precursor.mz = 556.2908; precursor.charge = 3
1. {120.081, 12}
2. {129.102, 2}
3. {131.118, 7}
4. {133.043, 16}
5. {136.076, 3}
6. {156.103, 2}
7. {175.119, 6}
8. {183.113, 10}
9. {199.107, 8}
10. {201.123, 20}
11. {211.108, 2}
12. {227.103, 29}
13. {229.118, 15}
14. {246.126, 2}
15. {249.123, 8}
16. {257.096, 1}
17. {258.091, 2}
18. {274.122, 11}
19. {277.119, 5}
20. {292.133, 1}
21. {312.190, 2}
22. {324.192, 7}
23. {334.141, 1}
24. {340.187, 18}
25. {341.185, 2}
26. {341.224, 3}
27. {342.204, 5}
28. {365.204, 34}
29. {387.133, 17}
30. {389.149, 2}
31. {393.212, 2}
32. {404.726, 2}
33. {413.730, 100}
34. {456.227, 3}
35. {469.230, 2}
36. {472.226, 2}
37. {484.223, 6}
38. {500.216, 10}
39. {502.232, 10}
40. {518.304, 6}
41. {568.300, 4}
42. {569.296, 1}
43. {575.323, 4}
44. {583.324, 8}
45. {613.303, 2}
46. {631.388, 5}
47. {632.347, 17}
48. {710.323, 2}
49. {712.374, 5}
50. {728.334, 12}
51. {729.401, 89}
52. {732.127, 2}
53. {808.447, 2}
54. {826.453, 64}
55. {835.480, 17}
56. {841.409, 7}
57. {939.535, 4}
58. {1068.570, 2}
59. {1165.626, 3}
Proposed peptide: EVLC(cam)PELPPGSAK(gg)R (secure)
Formula: C71H119N21O23S
Explained intensity: 83%
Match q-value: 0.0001
Residues the ladder does not order: E1-V2, S11-K13
Annotation: y_1 (175.12) | y_4 (575.32) | y_5 (632.35) | y_6 (729.40) | y_6^2 (365.20) | y_7 (826.45) | y_7^2 (413.73) | y_8 (939.54) | y_9 (1068.57) | y_10 (1165.63) | y_10^2 (583.32) | b_2 (229.12) | b_3 (342.20) | b_4 (502.23) | b_6 (728.33) | b_7 (841.41) | y_6-17 (712.37) | y_7-18 (808.45) | y_7-18^2 (404.73) | b_2-18 (211.11) | b_3-18 (324.19) | b_4-18 (484.22) | b_6-18 (710.32) | a_2 (201.12) | internal-PE-28 (199.11) | internal-PE (227.10) | internal-LC(cam)-28 (246.13) | internal-C(cam)P (258.09) | internal-LC(cam) (274.12) | internal-PEL (340.19) | internal-C(cam)PE (387.13) | internal-LC(cam)PE (500.22) | imm C(cam) (133.04)

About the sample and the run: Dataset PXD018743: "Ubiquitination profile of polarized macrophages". The sample material stems from Mus musculus. The sample: material: macrophages; treatment: interleukin-4; extract: K-ε-GG ubiquitin remnant peptide enrichment. Peptides were generated by digestion with trypsin. MS2 spectra: HCD, acquired on Q Exactive.